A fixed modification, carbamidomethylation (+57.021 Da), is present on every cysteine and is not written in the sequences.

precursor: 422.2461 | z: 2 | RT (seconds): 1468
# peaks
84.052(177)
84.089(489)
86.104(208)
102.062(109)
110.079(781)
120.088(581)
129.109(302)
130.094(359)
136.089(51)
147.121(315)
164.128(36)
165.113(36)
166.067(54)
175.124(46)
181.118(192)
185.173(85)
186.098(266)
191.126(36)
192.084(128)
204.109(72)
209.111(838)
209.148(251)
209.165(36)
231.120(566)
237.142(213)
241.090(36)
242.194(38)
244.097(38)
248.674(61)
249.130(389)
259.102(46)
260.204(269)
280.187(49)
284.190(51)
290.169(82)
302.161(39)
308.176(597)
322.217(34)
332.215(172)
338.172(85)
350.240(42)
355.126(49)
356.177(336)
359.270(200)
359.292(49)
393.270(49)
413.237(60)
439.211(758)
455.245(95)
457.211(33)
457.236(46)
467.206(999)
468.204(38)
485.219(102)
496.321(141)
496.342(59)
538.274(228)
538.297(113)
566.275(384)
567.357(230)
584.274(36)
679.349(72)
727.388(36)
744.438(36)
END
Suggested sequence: EFAHVIK (prob. 95%)
Mods: none | Error: +14.9 ppm | Bond coverage: 4 of 6 | Protein match: Aspartate ammonia-lyase (aspA, P56149) | Residues: 175-181 | Observed mass: 842.478 Da
Marked peaks: 467.206 (b4-H2O); 566.275 (b5-H2O); 567.357 (y5); 359.270 (y3); 496.321 (y4); 485.219 (b4); 679.349 (b6-H2O); 413.237 (precursor-H2O++); 284.190 (y5++); 584.274 (b5)

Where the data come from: Experimental condition: organism: Helicobacter pylori. Digestion of the proteins employed trypsin.